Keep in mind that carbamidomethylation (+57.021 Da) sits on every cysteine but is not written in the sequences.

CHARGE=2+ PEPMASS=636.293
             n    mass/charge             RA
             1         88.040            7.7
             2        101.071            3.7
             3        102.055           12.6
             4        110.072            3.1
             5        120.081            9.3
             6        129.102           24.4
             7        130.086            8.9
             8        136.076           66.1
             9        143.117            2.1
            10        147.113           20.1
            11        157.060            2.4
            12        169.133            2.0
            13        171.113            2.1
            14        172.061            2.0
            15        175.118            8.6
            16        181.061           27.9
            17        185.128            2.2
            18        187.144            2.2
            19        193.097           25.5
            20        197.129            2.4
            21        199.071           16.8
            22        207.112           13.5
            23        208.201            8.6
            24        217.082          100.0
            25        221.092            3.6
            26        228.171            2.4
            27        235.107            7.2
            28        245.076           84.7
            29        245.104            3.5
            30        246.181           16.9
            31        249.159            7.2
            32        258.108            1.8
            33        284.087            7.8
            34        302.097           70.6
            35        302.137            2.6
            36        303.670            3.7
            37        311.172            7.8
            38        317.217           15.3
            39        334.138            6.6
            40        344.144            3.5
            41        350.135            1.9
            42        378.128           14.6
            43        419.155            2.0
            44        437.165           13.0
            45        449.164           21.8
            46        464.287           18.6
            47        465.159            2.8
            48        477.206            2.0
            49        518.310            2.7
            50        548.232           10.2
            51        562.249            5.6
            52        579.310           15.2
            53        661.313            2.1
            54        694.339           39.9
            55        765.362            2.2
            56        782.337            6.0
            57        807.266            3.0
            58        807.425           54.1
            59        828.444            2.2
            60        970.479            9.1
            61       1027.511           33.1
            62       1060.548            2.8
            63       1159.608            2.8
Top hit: DEGYIDDFAVK - 99%
PTMs: none; Chemical formula: C57H82N12O21; Calculated monoisotopic mass: 1270.5717 Da; Explained intensity: 81%; Order not shown by the fragments: D1-E2
Matched peaks: 88.040 = a1, 102.055 = imm E, 120.081 = imm F, 129.102 = y1-H2O, 130.086 = y1-NH3, 136.076 = imm Y, 143.117 = internal-AV-CO, 147.113 = y1, 171.113 = internal-AV, 193.097 = internal-GY-CO, 217.082 = a2, 221.092 = internal-GY, 228.171 = y2-H2O, 245.076 = b2, 246.181 = y2, 284.087 = b3-H2O, 302.097 = b3, 317.217 = y3, 334.138 = internal-DFA, 344.144 = internal-IDD, 350.135 = internal-EGY, 378.128 = internal-DDF, 437.165 = a4, 449.164 = internal-DDFA, 464.287 = y4, 465.159 = b4, 579.310 = y5, 694.339 = y6, 807.425 = y7, 970.479 = y8, 1027.511 = y9

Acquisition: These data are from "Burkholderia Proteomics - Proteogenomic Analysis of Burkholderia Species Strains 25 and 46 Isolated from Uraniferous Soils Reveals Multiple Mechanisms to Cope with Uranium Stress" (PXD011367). This one is from Burkholderia sp. H5.7(2011). Experimental condition: strain: SRS-46; genome: SAMN08567954; material: cells; treatment: untreated (no uranium); dose: 0 µM uranium; time: 1 day; medium: 4 M medium with 0.04% yeast extract. Proteolytic enzyme: trypsin. The measurements were made on Q Exactive.